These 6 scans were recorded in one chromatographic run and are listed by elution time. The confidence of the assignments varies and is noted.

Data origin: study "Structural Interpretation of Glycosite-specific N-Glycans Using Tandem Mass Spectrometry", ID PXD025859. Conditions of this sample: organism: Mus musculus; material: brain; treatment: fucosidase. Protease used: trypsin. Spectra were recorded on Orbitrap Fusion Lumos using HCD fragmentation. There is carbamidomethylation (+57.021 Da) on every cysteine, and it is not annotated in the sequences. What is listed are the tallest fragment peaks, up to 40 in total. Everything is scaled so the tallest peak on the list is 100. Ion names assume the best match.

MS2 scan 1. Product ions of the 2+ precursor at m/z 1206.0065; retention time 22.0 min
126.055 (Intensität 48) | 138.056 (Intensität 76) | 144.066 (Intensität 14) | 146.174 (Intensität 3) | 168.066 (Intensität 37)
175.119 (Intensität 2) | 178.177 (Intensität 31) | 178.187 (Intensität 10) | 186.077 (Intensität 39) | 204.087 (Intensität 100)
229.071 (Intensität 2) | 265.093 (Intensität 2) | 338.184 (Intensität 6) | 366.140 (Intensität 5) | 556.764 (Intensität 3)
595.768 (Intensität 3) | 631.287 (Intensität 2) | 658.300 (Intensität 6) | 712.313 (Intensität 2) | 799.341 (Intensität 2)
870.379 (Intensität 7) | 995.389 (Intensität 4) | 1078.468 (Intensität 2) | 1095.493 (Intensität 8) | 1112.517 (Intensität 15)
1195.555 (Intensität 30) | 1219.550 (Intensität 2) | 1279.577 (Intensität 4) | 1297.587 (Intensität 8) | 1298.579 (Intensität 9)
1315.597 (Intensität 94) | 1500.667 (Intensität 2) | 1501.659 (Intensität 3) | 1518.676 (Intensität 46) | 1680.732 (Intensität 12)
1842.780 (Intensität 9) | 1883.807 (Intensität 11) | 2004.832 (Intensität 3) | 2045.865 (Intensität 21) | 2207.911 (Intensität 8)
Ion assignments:
175.119: y1 +R
338.184: y2 +Y
712.313: y5 +NME
799.341: y6 +S
870.379: y7 +A
138.056: HexNAc fragment oxonium
144.066: HexNAc fragment oxonium
168.066: HexNAc-2H2O oxonium
186.077: HexNAc-H2O oxonium
204.087: HexNAc oxonium
366.140: HexHexNAc oxonium
556.764: Y0^2+
658.300: Y1^2+
1112.517: Y0
1315.597: Y1
1518.676: Y2
1680.732: Y3
1842.780: Y4
2004.832: Y5
Candidates, best first: {"KN[Glycan:HexNAc4Hex3]ASNMEYR": "probable"}
Modifications: an N-glycan of composition HexNAc4Hex3 on N2
Calculated mass: 2409.9840 Da
Error: +6.0 ppm
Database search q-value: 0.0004

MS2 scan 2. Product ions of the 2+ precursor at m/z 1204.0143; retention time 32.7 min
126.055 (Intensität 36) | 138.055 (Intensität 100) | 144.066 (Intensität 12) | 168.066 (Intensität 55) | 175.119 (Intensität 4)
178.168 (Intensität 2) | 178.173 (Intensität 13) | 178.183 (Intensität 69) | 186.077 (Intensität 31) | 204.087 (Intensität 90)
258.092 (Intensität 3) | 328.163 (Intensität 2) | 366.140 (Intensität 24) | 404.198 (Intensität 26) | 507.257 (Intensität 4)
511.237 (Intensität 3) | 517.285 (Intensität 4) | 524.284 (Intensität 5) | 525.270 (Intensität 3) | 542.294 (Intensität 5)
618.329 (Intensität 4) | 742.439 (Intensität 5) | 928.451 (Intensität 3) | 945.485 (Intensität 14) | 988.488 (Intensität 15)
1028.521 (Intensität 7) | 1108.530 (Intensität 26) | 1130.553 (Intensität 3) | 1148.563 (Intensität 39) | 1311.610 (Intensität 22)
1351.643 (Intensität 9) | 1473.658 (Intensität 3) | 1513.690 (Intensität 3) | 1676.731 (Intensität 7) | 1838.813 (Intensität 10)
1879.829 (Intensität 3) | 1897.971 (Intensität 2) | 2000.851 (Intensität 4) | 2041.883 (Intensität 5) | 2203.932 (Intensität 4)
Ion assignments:
404.198: y3 +PCK
517.285: y4 +L
618.329: y5 +T
328.163: b4
542.294: b6 +TL
524.284: b6-18
525.270: b6-17
138.055: HexNAc fragment oxonium
144.066: HexNAc fragment oxonium
168.066: HexNAc-2H2O oxonium
186.077: HexNAc-H2O oxonium
204.087: HexNAc oxonium
366.140: HexHexNAc oxonium
945.485: Y0
1148.563: Y1
1351.643: Y2
1513.690: Y3
258.092: int(PC)
Candidates, best first: {"GGN[Glycan:HexNAc4Hex4]VTLPCK isolated at M+1": "probable"}
Modifications: an N-glycan of composition HexNAc4Hex4 on N3
Calculated mass: 2405.0037 Da
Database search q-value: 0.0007

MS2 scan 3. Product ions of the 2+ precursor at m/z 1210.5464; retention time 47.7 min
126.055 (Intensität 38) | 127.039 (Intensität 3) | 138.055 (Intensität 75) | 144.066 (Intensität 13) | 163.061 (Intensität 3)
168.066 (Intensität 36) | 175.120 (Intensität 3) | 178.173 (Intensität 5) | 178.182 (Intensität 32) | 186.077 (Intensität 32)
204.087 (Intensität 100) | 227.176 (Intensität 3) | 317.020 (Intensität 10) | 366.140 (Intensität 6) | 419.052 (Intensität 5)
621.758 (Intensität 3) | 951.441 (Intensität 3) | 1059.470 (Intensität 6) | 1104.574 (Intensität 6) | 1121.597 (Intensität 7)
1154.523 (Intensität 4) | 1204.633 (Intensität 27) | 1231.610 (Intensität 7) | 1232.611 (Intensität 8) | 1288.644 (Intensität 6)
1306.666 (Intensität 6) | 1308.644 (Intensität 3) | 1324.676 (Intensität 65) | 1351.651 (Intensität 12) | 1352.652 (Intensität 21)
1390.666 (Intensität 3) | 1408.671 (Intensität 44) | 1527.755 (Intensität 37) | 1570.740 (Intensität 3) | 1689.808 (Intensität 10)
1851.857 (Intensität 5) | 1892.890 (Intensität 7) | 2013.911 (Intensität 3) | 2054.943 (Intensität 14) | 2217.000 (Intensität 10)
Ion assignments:
175.120: y1 +R
227.176: b2 +LL
138.055: HexNAc fragment oxonium
144.066: HexNAc fragment oxonium
168.066: HexNAc-2H2O oxonium
186.077: HexNAc-H2O oxonium
204.087: HexNAc oxonium
366.140: HexHexNAc oxonium
1121.597: Y0
1324.676: Y1
1527.755: Y2
1689.808: Y3
1851.857: Y4
2013.911: Y5
Candidates, best first: {"LLFPTN[Glycan:HexNAc4Hex3]SSSR": "probable"}
Modifications: an N-glycan of composition HexNAc4Hex3 on N6
Calculated mass: 2419.0636 Da
Error: +6.0 ppm
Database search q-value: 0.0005

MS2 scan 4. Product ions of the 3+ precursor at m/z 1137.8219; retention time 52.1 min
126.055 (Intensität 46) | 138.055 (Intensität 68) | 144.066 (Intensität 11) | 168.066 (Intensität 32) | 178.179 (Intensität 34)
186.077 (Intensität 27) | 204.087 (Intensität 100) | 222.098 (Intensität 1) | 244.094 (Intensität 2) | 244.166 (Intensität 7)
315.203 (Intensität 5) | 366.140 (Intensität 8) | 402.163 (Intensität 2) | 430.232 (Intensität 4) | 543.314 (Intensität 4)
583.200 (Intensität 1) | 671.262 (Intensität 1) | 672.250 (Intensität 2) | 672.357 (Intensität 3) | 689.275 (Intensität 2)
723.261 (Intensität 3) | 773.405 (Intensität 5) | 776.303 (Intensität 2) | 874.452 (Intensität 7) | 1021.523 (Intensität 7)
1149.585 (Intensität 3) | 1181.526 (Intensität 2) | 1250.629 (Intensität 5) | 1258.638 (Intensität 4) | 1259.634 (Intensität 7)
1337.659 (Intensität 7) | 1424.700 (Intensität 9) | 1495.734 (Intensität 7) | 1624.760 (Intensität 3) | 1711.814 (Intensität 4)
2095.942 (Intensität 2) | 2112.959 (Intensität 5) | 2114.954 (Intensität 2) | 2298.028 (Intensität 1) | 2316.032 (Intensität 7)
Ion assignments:
244.166: y2 +PK
315.203: y3 +A
430.232: y4 +D
543.314: y5 +I
672.357: y6 +E
773.405: y7 +T
874.452: y8 +T
1021.523: y9 +F
1149.585: y10 +Q
1250.629: y11 +T
1337.659: y12 +S
1424.700: y13 +S
1495.734: y14 +A
1624.760: y15 +E
1711.814: y16 +S
402.163: b4
689.275: b7 +SEA
776.303: b8 +S
671.262: b7-18
672.250: b7-17
138.055: HexNAc fragment oxonium
144.066: HexNAc fragment oxonium
168.066: HexNAc-2H2O oxonium
186.077: HexNAc-H2O oxonium
204.087: HexNAc oxonium
366.140: HexHexNAc oxonium
2112.959: Y0
2316.032: Y1
244.094: int(NE)
Candidates, best first: {"GTN[Glycan:HexNAc4Hex3]ESEASSTQFTTEIDAPK": "probable"}
Modifications: an N-glycan of composition HexNAc4Hex3 on N3
Calculated mass: 3410.4255 Da
Error: +5.4 ppm
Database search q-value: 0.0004
Protein match: Tenascin-R (Tnr, Q8BYI9)

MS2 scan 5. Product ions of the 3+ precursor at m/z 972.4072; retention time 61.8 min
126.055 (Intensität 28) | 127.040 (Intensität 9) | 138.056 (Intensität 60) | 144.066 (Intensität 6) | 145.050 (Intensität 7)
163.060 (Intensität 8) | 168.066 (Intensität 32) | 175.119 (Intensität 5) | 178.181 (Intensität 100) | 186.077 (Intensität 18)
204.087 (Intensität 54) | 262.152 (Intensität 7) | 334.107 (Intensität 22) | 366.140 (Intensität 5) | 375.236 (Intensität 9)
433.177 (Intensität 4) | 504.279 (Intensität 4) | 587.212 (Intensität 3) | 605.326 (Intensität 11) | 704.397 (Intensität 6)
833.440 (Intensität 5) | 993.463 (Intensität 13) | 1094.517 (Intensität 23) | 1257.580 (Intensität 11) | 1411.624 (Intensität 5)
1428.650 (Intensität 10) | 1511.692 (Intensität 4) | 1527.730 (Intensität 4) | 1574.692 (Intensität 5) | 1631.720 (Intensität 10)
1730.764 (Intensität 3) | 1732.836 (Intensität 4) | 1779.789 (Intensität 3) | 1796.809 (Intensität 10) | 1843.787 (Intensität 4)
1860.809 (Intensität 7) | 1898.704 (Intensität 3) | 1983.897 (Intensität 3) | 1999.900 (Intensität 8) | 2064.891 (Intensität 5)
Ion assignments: no assignments
Candidates, best first: no peptide assigned

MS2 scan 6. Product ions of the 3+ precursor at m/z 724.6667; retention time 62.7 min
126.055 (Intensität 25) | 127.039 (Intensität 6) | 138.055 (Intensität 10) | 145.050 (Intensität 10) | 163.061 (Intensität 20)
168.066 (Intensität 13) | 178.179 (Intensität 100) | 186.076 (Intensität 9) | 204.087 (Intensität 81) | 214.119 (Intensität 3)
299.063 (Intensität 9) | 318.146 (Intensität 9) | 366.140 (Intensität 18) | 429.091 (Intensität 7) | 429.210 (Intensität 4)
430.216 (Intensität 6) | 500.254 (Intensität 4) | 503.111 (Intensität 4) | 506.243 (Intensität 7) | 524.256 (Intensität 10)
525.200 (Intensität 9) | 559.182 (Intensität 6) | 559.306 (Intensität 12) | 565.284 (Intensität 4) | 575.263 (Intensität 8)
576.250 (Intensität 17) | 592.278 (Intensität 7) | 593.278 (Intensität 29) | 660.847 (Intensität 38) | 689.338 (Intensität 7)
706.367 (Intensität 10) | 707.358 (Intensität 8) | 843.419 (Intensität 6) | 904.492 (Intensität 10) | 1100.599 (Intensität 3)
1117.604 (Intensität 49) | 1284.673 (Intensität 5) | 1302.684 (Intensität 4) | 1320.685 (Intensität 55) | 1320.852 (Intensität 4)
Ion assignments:
506.243: y4
904.492: y8
214.119: b2 +NV
138.055: HexNAc fragment oxonium
168.066: HexNAc-2H2O oxonium
186.076: HexNAc-H2O oxonium
204.087: HexNAc oxonium
366.140: HexHexNAc oxonium
559.306: Y0^2+
660.847: Y1^2+
843.419: Y3^2+
1117.604: Y0
1320.685: Y1
Candidates, best first: {"N[Glycan:HexNAc2Hex4]VTALLMEAR": "probable"}
Modifications: an N-glycan of composition HexNAc2Hex4 on N1
Calculated mass: 2170.9662 Da
Error: +5.6 ppm
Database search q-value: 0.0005
Protein match: Glutamate receptor ionotropic, NMDA 1 (Grin1, P35438)